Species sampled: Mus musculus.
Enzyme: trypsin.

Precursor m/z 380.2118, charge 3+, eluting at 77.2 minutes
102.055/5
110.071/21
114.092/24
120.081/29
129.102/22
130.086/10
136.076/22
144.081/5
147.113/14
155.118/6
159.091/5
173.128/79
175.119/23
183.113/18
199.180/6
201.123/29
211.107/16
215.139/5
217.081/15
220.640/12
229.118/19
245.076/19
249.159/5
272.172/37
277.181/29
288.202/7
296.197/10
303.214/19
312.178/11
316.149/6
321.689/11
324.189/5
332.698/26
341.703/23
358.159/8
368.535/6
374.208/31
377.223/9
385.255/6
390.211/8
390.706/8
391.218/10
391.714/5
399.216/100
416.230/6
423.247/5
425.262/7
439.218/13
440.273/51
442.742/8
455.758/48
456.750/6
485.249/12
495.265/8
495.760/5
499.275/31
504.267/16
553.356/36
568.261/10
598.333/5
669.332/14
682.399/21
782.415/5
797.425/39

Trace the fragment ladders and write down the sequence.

The 3+ precursor ion, m/z 380.2118, has neutral mass 1137.614 Da.

Starting from water plus a proton (19.018), the y series reads from the C-terminus:
y1 147.113: +128.095 = K
y2 303.214: +156.101 = R
y3 440.273: +137.059 = H
y4 553.356: +113.083 = L/I
y5 682.399: +129.043 = E
y6 797.425: +115.026 = D
From the last y ion up to MH+: 341.20 = an unread stretch

Together the steps give [gap 341.20]DELHRK, with each open stretch written as its mass. Any L could be I.

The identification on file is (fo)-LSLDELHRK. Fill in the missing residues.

Gap 341.20 -> (fo)-LSL (341.195)
The whole peptide comes to 1137.614 Da, against 1137.614 measured.

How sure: 0.85
Marked peaks: 147.113 y1, 303.214 y2, 440.273 y3, 220.640 y3²⁺, 553.356 y4, 277.181 y4²⁺, 682.399 y5, 341.703 y5²⁺, 797.425 y6, 399.216 y6²⁺, 455.758 y7²⁺, 499.275 y8²⁺, 229.118 b2, 129.102 y1-H2O, 130.086 y1-NH3, 423.247 y3-NH3, 332.698 y5-H2O²⁺, 390.211 y6-H2O²⁺, 390.706 y6-NH3²⁺, 211.107 b2-H2O, 324.189 b3-H2O, 439.218 b4-H2O, 568.261 b5-H2O, 114.092 a1, 201.123 a2, 374.208 precursor-H2O³⁺, 217.081 internal-DE-CO, 245.076 internal-DE, 316.149 internal-SLD, 358.159 internal-LDE, 102.055 E immonium, 110.071 H immonium